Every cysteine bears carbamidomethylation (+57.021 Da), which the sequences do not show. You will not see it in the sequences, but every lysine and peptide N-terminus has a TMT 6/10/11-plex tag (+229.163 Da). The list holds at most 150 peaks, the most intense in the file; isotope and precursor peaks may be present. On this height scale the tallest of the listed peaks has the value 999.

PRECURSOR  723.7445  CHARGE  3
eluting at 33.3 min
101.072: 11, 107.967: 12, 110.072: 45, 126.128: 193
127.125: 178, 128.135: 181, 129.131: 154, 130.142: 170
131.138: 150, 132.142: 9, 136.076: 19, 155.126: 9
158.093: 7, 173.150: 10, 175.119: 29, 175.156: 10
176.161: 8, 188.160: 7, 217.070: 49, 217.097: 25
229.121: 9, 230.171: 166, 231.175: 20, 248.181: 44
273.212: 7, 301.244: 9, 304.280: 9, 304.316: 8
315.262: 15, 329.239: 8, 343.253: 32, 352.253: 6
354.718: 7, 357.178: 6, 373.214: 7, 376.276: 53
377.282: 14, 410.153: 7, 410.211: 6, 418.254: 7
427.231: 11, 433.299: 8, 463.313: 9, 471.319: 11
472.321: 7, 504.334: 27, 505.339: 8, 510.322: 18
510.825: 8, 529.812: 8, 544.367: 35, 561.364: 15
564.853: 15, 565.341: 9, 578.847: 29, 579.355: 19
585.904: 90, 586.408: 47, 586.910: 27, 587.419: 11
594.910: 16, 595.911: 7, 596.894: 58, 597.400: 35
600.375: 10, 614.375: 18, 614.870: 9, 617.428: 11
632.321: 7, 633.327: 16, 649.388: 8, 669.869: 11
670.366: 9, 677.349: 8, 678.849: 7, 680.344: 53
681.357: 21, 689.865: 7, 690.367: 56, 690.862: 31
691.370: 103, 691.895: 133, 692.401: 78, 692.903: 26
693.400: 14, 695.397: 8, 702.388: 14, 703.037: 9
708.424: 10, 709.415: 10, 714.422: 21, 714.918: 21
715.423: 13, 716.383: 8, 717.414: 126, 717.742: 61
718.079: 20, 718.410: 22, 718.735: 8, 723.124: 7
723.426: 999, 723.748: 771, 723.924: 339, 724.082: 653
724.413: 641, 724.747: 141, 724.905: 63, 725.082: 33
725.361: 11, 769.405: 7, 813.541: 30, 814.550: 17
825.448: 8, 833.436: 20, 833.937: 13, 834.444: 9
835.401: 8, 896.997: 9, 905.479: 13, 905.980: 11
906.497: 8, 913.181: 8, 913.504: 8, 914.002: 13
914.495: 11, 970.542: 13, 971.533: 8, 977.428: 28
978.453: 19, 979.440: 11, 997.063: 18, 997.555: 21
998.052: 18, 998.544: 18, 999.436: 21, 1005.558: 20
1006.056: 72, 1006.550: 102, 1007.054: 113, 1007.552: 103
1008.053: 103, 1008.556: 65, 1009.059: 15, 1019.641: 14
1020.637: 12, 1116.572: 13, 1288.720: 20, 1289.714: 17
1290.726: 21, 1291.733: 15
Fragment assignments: 376.276 is y1 | 504.334 is y2 | 617.428 is y3 | 813.541 is y5 | 585.904 is y6(2+) | 914.002 is y11(2+) | 343.253 is b1 | 471.319 is b2 | 702.388 is b4 | 999.436 is b6 | 678.849 is b7(2+) | 833.436 is b10(2+) | 905.479 is y11-NH3(2+) | 315.262 is a1 | 723.748 is prec(3+) | 101.072 is imm Q | 230.171 is cleaved tag | 126.128 is reporter ion | 127.125 is reporter ion | 128.135 is reporter ion | 129.131 is reporter ion | 130.142 is reporter ion | 131.138 is reporter ion | 132.142 is reporter ion M+1 | 231.175 is cleaved tag M+1 | 377.282 is y1 M+1 | 472.321 is b2 M+1 | 505.339 is y2 M+1 | 586.408 is y6(2+) M+1 | 586.910 is y6(2+) M+2 | 724.082 is prec(3+) M+1 | 724.413 is prec(3+) M+2 | 724.747 is prec(3+) M+3 | 814.550 is y5 M+1 | 833.937 is b10(2+) M+1 | 834.444 is b10(2+) M+2 | 905.980 is y11-NH3(2+) M+1 | 914.495 is y11(2+) M+1
Possible sequences:
1. LQACCDKPVLQK, carrying a sodium ion in place of a proton (+21.982 Da) at an undetermined site (90%)
Species: Rattus norvegicus
Measured neutral mass: 2168.212 Da

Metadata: The sample comes from Rattus norvegicus. Sample conditions: material: adenohypophysis; multiplexed conditions: negative control and GnRH (gonadorelin) treated. Cleaved with trypsin. Instrument: Q Exactive HF (fragmentation by HCD).